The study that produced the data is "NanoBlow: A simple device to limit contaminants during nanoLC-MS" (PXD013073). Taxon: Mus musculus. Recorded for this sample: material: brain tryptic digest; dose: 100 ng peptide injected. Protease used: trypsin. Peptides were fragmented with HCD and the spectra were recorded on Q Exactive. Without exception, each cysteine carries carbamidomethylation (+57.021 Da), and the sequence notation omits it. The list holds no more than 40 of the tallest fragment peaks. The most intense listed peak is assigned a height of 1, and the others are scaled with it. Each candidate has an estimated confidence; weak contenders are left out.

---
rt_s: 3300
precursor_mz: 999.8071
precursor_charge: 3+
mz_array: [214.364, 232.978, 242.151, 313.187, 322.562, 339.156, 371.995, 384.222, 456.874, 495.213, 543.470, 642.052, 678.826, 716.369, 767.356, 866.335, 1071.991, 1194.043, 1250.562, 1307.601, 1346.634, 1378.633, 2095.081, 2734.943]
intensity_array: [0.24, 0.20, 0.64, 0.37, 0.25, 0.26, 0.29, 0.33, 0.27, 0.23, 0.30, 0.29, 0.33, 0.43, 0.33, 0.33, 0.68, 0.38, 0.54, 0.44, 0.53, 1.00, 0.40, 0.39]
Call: LQAALDNEAGGRPAM[+15.9949]EPGN[+0.9840]GSLDLGGDAAGR (prob. 0.35)
Interpreted peaks: 716.369 y8 | 1071.991 y23++ | 1307.601 y27++ | 1378.633 y29++ | 242.151 b2 | 313.187 b3 | 384.222 b4 | 1346.634 y29-CH4SO++